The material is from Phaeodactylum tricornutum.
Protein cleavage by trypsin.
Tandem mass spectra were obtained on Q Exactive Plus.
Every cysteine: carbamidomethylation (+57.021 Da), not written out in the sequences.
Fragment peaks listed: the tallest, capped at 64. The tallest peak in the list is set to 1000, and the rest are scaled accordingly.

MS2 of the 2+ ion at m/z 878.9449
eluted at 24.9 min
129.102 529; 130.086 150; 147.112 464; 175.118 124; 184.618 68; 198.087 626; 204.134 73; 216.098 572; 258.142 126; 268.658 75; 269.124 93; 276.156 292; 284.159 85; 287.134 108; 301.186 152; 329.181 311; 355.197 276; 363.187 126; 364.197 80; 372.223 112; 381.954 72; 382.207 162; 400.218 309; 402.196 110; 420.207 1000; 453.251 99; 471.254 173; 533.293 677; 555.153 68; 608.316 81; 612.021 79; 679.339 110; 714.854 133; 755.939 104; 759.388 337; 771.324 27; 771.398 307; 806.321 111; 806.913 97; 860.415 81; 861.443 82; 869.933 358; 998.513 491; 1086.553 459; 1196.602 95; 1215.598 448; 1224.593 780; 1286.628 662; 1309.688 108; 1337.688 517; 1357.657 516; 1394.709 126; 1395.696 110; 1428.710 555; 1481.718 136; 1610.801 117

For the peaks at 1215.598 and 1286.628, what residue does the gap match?
The two peaks differ by 71.030; this matches alanine (A), residue mass 71.037.

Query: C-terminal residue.
Residue: lysine (K).

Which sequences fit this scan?
GSALAAAEGRNPEIGSEK, 0.99

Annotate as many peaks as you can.
129.10 → y1-18
130.09 → y1-17
147.11 → y1
198.09 → b3-18
216.10 → b3
258.14 → y2-18
276.16 → y2
301.19 → a4
329.18 → b4
363.19 → y3
372.22 → a5
382.21 → b5-18
400.22 → b5
402.20 → y4-18
420.21 → y4
453.25 → b6-18
471.25 → b6
533.29 → y5
679.34 → y13^2
714.85 → y14^2
759.39 → y7
771.40 → y15^2
806.91 → y16^2
869.93 → precursor-18^2
998.51 → b11
1086.55 → y10
1196.60 → a13
1215.60 → y11
1224.59 → b13
1286.63 → y12
1309.69 → a14
1337.69 → b14
1357.66 → y13
1394.71 → b15
1428.71 → y14
1481.72 → b16

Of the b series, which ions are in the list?
b3, b4, b5, b6, b11, b13, b14, b15 and b16.

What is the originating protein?
Elongation factor Tu, chloroplastic (TufA, B7GA11), residues 203 to 220.

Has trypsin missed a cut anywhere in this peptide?
1 altogether: after R10.

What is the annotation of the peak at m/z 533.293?
m/z 533.293 = y5; the last 5 residues (IGSEK), charge 1+.